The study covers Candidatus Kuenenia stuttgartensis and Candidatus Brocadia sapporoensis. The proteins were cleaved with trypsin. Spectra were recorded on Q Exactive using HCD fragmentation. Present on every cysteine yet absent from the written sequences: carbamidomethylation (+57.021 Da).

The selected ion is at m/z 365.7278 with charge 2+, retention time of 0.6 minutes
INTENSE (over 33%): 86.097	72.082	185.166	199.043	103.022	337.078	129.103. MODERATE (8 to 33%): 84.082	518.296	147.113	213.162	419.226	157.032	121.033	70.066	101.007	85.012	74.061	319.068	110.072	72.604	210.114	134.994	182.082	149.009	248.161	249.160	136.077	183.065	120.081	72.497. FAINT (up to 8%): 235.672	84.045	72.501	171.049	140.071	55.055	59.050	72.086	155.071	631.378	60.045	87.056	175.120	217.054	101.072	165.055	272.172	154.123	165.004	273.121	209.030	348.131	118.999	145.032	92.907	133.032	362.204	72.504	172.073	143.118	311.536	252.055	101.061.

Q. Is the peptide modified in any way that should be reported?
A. Modifications to report: none.

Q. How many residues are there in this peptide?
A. 7 residues long.

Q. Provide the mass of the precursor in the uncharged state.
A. Mass (neutral) 729.441 Da, computed as (m/z − 1.00728) × 2.

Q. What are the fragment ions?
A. y1 at 147.113 | y2 at 248.161 | y3 at 362.204 | y4 at 419.226 | y4^2 at 210.114 | y5 at 518.296 | y6 at 631.378 | b2 at 213.162 | y1-18 at 129.103 | a2 at 185.166 | GNT internal at 273.121 | immonium V at 72.082 | immonium T at 74.061 | immonium K-17 at 84.082 | immonium L/I at 86.097 | immonium N at 87.056

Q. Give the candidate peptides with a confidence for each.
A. VLVGNTK, probability 99%

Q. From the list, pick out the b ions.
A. b2.

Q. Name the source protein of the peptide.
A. Heavy metal translocating P-type ATPase (copA_3, A0A2C9CJI5, Kuenenia stuttgartiensis), residues 538 to 544 (not unique: other genes encoding it, 1).